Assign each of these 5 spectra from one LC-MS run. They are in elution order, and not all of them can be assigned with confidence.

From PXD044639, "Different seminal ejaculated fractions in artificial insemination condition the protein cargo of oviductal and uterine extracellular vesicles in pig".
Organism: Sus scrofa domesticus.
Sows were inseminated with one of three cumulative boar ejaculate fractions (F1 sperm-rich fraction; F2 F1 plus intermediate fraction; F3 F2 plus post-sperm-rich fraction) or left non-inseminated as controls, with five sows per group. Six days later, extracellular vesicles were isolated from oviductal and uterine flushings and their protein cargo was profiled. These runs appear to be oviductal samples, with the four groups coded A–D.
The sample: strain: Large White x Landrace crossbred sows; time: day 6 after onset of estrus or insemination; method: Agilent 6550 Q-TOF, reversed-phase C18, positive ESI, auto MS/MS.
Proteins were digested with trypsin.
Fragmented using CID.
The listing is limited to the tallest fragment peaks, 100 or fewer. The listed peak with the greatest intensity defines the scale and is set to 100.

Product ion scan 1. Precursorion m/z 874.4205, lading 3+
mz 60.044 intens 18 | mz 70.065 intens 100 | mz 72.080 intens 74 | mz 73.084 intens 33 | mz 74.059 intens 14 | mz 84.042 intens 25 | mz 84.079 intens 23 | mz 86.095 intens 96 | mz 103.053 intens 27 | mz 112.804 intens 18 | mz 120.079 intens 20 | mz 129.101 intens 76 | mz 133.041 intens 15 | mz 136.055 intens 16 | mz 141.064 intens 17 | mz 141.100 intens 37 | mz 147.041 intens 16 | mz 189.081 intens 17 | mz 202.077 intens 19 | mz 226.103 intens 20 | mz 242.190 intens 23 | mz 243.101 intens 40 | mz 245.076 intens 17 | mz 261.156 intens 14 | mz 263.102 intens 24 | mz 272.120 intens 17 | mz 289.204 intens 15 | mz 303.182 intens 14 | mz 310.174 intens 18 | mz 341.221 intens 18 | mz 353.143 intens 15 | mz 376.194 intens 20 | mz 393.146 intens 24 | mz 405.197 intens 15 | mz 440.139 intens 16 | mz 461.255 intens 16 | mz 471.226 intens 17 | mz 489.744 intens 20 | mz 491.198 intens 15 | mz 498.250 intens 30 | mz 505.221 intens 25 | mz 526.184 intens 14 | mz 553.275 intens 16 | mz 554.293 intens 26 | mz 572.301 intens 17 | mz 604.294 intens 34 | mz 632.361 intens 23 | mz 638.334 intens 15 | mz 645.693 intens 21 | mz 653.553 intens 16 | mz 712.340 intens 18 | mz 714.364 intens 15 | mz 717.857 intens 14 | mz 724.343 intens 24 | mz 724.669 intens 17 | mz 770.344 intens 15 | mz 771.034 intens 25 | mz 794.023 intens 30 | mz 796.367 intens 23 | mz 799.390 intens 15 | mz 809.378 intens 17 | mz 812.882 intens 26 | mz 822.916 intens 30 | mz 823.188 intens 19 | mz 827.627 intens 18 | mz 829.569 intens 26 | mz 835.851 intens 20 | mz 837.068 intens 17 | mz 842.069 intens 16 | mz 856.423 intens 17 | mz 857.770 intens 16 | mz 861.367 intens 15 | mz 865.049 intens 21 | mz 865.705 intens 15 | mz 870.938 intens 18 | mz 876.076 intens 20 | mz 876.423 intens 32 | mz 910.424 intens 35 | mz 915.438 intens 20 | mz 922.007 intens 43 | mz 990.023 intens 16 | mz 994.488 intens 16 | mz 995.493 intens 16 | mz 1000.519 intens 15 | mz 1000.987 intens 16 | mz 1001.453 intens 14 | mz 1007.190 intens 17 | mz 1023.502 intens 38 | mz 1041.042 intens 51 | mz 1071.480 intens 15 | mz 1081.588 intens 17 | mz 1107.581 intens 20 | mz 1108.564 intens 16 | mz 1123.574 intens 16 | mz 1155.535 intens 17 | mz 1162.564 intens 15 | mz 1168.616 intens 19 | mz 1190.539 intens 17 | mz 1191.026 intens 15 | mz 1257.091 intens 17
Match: QNPPTSGNVVIFDEVITNQEGAYK at M+1
Est. probability: 25%
Also possible: Q[Deamidated]NPPTSGNVVIFDEVITNQEGAYK, probability 5%
The extra dalton could be deamidation or an isotope peak.
Neutral mass: 2620.240 Da (M+1 peak)
Marked peaks, assuming the first:
imm(S) 60.04
imm(P) 70.07
imm(V) 72.08
y1++ 74.06
imm(K-NH3) 84.08
imm(L/I) 86.10
imm(F) 120.08
y1-H2O 129.10
y2 310.17
y7++ 405.20
y10-NH3++ 553.28
b8 796.37
y7 809.38
y8 910.42
b10 994.49
b10 iso1 995.49
y9 1023.50
b11 1107.58

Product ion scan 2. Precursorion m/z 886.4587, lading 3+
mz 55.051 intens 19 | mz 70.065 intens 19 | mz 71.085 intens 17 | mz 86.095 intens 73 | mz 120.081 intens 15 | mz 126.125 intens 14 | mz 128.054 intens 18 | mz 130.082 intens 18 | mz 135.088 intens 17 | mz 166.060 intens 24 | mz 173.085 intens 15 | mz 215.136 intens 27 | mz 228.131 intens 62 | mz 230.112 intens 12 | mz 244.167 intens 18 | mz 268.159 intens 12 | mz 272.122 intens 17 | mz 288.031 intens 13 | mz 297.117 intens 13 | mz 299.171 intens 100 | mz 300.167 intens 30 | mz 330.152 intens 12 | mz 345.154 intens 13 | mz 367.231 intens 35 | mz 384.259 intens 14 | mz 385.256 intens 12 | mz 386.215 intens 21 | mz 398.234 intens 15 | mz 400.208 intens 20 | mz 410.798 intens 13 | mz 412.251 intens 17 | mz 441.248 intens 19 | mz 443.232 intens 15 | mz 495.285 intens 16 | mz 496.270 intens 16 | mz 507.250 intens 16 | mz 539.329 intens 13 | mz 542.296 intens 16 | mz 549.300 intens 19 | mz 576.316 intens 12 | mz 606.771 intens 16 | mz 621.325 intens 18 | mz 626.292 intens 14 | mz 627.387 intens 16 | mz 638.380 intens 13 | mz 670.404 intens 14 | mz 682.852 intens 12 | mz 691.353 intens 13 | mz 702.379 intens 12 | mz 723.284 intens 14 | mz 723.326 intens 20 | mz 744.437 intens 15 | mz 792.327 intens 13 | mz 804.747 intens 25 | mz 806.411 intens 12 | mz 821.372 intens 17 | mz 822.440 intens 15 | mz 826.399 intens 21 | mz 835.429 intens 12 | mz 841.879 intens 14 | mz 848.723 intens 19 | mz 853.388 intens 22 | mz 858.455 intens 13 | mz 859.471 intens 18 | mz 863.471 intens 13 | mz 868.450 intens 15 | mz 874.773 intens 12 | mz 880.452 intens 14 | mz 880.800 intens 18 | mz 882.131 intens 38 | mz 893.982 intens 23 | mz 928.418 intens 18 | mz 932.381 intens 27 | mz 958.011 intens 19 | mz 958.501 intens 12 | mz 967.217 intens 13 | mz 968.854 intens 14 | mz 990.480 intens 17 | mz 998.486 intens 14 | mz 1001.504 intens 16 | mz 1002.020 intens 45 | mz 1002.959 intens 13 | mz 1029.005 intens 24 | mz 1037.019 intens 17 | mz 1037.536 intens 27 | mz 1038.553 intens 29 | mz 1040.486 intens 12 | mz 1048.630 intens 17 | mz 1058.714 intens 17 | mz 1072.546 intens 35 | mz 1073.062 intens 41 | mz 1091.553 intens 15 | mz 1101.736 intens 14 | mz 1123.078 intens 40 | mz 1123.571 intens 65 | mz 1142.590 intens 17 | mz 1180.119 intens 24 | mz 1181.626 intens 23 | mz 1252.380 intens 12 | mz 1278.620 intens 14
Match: no reliable match
Neutral mass: 2656.354 Da

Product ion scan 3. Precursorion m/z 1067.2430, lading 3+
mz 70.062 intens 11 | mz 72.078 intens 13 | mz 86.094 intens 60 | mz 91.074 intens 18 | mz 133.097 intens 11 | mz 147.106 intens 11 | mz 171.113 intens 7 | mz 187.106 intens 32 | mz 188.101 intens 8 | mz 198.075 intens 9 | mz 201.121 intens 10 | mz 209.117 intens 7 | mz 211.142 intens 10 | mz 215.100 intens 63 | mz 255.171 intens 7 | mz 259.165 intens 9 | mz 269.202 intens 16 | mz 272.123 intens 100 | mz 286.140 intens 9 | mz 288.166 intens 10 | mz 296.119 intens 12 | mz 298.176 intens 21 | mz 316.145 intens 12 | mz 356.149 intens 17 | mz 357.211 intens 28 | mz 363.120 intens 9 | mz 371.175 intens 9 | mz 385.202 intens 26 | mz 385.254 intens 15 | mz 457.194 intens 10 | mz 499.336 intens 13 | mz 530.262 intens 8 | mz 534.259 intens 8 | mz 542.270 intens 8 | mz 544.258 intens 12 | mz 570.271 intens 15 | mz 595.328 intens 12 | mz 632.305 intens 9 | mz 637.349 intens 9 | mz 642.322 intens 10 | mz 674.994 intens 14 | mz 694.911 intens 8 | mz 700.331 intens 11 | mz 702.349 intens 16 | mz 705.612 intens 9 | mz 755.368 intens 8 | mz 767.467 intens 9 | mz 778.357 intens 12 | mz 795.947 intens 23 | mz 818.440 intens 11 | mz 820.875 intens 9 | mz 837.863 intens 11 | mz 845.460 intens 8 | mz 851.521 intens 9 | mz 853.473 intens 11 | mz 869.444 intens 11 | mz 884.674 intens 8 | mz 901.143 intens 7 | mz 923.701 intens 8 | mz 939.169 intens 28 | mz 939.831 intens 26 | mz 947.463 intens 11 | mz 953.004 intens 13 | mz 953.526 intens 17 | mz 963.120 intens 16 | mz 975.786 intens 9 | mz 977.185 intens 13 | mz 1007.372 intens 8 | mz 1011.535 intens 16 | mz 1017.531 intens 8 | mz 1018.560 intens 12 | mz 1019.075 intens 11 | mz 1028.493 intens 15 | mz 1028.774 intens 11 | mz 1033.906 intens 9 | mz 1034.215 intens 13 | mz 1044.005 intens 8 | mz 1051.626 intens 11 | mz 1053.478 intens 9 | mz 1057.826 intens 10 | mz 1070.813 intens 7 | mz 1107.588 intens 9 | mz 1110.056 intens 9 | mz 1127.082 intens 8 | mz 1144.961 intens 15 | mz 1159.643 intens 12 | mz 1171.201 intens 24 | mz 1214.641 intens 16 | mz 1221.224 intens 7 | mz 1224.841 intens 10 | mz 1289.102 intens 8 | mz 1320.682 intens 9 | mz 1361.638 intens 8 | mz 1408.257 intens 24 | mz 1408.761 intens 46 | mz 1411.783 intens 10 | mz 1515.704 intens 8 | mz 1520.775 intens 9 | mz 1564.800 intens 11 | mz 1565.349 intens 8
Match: DVGLPLC[Carbamidomethyl]QALVEAQN[Deamidated]GNPDRVVELLLPIR
Est. probability: 50%
Also possible: DVGLPLC[Carbamidomethyl]QALVEAQNGN[Deamidated]PDRVVELLLPIR, probability 5%
The fragments leave the site open.
Neutral mass: 3198.707 Da
Marked peaks, assuming the first:
imm(P) 70.06
imm(V) 72.08
imm(L/I) 86.09
a2 187.11
b2 215.10
b3 272.12
a4 357.21
internal-PLC[Carbamidomethyl] 371.18
b4 385.20
y3 385.25
b7 755.37
y13++ 767.47
y15++ 853.47
y18++ 1017.53
y22-NH3++ 1214.64
b26++ 1408.26
b26++ iso1 1408.76

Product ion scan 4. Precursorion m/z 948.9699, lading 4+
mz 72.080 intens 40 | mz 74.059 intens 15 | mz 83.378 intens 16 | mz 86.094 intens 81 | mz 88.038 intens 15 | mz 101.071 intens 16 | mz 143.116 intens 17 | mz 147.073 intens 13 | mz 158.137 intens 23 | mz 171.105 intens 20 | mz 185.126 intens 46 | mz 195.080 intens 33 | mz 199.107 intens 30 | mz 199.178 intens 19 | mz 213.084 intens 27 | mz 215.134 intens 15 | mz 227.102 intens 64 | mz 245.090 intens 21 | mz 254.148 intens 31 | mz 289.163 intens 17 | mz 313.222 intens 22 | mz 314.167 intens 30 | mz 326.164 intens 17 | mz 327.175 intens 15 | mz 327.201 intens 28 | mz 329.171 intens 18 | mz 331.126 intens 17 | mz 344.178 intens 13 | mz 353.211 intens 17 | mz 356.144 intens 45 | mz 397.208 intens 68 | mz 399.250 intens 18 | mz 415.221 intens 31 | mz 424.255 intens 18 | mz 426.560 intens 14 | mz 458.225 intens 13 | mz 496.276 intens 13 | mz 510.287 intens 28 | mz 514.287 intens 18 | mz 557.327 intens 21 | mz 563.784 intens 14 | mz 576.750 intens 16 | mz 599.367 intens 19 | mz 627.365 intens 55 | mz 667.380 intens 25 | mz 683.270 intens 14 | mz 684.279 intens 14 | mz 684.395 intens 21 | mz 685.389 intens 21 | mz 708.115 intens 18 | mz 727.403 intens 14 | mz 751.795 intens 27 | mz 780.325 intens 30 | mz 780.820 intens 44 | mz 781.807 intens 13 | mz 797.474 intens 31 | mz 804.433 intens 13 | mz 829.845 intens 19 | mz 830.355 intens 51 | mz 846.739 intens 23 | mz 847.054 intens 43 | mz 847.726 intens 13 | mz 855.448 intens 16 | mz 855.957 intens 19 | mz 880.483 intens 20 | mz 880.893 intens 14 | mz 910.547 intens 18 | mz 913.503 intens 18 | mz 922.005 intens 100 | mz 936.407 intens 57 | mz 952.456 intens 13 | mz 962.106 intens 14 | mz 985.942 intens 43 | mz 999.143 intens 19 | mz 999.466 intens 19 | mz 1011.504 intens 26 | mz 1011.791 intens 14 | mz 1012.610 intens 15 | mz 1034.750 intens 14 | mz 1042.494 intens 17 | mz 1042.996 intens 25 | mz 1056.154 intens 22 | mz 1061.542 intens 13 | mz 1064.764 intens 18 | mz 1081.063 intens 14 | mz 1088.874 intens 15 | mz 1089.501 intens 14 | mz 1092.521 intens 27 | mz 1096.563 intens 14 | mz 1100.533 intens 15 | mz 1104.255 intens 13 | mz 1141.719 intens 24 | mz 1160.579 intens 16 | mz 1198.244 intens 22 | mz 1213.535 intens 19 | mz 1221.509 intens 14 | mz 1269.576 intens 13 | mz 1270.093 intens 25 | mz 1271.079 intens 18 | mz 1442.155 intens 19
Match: AIETLVGLLTDQPEEVLVNVVGALGEC[Carbamidomethyl]C[Carbamidomethyl]QEHENR at M+1
Est. probability: 70%
Also possible: AIETLVGLLTDQ[Deamidated]PEEVLVNVVGALGEC[Carbamidomethyl]C[Carbamidomethyl]QEHENR, probability 20%
The extra dalton could be deamidation or an isotope peak.
Neutral mass: 3791.850 Da (M+1 peak)
Marked peaks, assuming the first:
imm(V) 72.08
imm(T) 74.06
imm(L/I) 86.09
imm(D) 88.04
imm(Q) 101.07
b2 185.13
y2 289.16
b3 314.17
internal-LVN 327.20
internal-IET 344.18
internal-PEE 356.14
b4-H2O 397.21
b4 415.22
internal-LTDQ 458.23
b5-H2O 510.29
b6 627.37
b7 684.40
y12++ 751.80
y13++ 780.33
y13++ iso1 780.82
b8 797.47
y14++ 829.85
y22+++ 846.74
b9 910.55
y16++ 936.41
y17++ 985.94
y26+++ 999.14
y18++ 1042.49
y18++ iso1 1043.00
y29+++ 1088.87
y22++ 1269.58

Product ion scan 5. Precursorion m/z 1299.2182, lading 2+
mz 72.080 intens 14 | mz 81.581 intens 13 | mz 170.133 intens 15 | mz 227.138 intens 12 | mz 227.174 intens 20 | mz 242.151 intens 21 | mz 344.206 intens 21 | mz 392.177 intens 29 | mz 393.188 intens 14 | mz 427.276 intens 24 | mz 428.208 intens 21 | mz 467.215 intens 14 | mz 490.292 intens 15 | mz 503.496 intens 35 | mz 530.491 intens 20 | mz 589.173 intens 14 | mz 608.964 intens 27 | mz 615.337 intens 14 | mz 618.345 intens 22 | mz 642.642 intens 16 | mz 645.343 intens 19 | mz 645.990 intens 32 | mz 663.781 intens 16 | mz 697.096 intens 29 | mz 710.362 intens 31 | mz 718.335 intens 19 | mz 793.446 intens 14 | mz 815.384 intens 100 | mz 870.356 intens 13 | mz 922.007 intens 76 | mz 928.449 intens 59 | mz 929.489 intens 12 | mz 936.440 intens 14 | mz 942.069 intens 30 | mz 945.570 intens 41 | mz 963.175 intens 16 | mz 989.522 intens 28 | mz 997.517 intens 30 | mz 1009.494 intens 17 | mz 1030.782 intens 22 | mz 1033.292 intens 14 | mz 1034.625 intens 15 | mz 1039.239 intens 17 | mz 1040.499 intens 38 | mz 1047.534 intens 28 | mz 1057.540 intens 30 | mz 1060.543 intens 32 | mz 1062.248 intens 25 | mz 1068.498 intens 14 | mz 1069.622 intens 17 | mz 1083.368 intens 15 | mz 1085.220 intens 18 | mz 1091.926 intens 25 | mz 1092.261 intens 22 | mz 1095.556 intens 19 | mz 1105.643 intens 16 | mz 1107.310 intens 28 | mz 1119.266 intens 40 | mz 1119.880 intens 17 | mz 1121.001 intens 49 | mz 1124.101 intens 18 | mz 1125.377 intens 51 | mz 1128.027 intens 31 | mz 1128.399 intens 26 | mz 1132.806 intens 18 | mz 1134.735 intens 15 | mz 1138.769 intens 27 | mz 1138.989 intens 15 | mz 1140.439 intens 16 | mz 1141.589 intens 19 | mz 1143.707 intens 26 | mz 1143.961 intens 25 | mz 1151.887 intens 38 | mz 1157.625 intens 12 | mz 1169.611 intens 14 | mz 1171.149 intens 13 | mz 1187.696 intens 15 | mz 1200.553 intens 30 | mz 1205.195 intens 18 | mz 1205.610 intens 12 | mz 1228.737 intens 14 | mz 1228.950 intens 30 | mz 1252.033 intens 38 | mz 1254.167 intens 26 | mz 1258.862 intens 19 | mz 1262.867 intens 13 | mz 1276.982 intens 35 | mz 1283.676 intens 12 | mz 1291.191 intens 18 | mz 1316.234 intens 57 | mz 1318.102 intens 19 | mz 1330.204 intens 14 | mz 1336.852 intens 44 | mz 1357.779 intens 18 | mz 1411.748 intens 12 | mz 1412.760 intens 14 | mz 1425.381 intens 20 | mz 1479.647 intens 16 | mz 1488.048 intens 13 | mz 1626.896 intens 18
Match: LYDIILQNLVELLQLPGLEEDR at M+1
Est. probability: 25%
Neutral mass: 2596.422 Da (M+1 peak)
Marked peaks:
imm(V) 72.08
b3 392.18
b5 618.35
y6 718.34
y7 815.38
y10 1169.61
y12 1411.75
y12 iso1 1412.76